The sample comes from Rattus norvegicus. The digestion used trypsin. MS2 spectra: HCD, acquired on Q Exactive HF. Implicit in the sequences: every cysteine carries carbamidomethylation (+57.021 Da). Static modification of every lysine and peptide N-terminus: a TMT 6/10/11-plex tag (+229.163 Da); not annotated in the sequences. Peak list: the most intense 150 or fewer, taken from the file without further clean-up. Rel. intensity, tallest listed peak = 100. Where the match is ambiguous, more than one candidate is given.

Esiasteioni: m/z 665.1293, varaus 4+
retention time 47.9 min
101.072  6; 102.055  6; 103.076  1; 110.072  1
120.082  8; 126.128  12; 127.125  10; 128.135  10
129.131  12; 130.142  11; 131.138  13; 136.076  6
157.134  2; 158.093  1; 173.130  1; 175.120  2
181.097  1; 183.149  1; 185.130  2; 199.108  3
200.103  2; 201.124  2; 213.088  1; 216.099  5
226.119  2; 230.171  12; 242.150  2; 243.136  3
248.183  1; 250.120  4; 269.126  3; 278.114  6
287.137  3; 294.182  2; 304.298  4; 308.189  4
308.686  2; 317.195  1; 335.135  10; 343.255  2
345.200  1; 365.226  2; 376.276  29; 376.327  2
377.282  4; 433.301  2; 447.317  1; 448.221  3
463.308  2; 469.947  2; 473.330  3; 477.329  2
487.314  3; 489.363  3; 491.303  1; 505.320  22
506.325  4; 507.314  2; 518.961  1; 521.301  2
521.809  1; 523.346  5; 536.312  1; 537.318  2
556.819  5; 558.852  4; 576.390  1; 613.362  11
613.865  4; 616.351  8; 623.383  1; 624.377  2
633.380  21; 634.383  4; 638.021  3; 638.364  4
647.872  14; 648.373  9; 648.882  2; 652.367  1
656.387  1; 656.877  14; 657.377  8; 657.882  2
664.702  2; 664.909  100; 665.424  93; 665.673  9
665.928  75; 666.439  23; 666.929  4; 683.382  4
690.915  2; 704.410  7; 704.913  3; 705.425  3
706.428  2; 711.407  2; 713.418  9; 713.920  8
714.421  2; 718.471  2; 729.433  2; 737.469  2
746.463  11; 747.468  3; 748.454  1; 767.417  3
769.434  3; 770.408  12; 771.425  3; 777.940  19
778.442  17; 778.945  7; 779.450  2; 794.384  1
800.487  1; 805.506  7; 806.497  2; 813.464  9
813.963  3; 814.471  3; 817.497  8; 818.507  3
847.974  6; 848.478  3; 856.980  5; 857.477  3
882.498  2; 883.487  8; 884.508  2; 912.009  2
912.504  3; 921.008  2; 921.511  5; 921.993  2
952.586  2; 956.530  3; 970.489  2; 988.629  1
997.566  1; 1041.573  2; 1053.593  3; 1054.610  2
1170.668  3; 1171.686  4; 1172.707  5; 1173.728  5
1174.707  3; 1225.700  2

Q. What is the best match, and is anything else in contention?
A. {"RLEGQVEALSLEASQALQEK": "99%"}

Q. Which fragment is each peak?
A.
- 101.072: imm. Q
- 102.055: imm. E
- 126.128: reporter
- 127.125: reporter
- 128.135: reporter
- 129.131: reporter
- 130.142: reporter
- 131.138: reporter
- 157.134: internal AL-CO
- 173.130: internal LS-CO
- 185.130: internal AL
- 200.103: internal QA
- 201.124: internal LS
- 216.099: internal SQ
- 230.171: whole tag
- 242.150: internal LQ
- 243.136: internal LE
- 269.126: internal ASQ-H2O
- 287.137: internal ASQ
- 308.189: y3-H2O(2+)
- 308.686: y3-NH3(2+)
- 317.195: y3(2+)
- 365.226: y4-NH3(2+)
- 376.276: y1
- 377.282: y1 isotope
- 487.314: y2-H2O
- 505.320: y2
- 506.325: y2 isotope
- 521.301: b7(2+)
- 556.819: b8(2+)
- 613.362: b9(2+)
- 613.865: b9(2+) isotope
- 616.351: y3-NH3
- 633.380: y3
- 634.383: y3 isotope
- 647.872: b10-H2O(2+)
- 648.373: b10-H2O(2+) isotope
- 656.877: b10(2+)
- 657.377: b10(2+) isotope
- 657.882: b10(2+) 2nd isotope
- 704.410: b11-H2O(2+)
- 704.913: b11-H2O(2+) isotope
- 713.418: b11(2+)
- 713.920: b11(2+) isotope
- 714.421: b11(2+) 2nd isotope
- 729.433: y4-NH3
- 746.463: y4
- 747.468: y4 isotope
- 769.434: b12-NH3(2+)
- 777.940: b12(2+)
- 778.442: b12(2+) isotope
- 778.945: b12(2+) 2nd isotope
- 779.450: b12(2+) 3rd isotope
- 800.487: y5-NH3
- 817.497: y5
- 818.507: y5 isotope
- 847.974: b14-H2O(2+)
- 848.478: b14-H2O(2+) isotope
- 856.980: b14(2+)
- 857.477: b14(2+) isotope
- 912.009: b15-H2O(2+)
- 912.504: b15-NH3(2+)
- 921.008: b15(2+)
- 956.530: b16(2+)
- 1225.700: b9

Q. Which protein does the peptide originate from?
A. Golgin A3 (Golga3, D3ZLD5), residues 412 to 431.